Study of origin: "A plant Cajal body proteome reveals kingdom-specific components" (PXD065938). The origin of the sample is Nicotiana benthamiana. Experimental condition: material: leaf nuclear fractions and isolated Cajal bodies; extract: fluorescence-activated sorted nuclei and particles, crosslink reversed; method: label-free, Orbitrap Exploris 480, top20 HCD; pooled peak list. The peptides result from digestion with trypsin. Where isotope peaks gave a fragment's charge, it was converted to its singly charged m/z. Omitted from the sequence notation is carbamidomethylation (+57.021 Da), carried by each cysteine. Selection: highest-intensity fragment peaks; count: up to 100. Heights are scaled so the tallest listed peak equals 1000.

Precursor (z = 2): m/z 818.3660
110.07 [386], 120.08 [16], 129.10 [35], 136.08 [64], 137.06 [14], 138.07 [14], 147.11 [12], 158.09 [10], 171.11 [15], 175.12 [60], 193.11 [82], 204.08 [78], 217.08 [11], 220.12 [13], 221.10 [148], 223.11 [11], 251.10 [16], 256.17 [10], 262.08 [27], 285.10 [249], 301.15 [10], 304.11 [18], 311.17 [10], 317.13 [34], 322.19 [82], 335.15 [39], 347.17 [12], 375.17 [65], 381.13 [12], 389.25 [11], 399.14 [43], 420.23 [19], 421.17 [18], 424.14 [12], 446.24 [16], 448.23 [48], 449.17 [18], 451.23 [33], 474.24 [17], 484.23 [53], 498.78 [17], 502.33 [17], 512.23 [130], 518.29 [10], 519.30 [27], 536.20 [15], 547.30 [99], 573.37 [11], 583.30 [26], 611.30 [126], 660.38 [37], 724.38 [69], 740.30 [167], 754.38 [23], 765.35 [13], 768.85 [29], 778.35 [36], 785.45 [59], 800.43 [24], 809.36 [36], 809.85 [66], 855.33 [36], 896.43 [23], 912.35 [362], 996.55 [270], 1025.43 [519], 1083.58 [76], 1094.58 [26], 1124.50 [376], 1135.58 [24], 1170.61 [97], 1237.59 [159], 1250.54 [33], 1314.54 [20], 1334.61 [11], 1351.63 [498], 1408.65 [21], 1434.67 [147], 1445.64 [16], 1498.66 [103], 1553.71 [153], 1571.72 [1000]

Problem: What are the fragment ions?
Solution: 175.12 y1; 322.19 y2; 451.23 y3; 740.30 y5; 855.33 y6; 912.35 y7; 1025.43 y8; 1124.50 y9; 1237.59 y10; 1351.63 y11; 1498.66 y12; 285.10 b2; 399.14 b3; 512.23 b4; 611.30 b5; 724.38 b6; 896.43 b8; 1314.54 b11; 158.09 y1-NH3; 1334.61 y11-NH3; 1434.67 y12-CH4SO; 221.10 b2-CH4SO; 335.15 b3-CH4SO; 381.13 b3-H2O; 448.23 b4-CH4SO; 547.30 b5-CH4SO; 660.38 b6-CH4SO; 1250.54 b11-CH4SO; 484.23 a4; 583.30 a5; 809.36 precursor-H2O^2; 809.85 precursor-NH3^2; 171.11 internal LG; 262.08 internal M(ox)N; 375.17 internal M(ox)NL; 474.24 internal M(ox)NLV; 110.07 imm H; 120.08 imm F

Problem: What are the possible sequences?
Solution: HM(ox)NLVLGDCEEFR
Match confidence: very high
Also possible: none

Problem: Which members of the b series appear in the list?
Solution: b2, b3, b4, b5, b6, b8 and b11.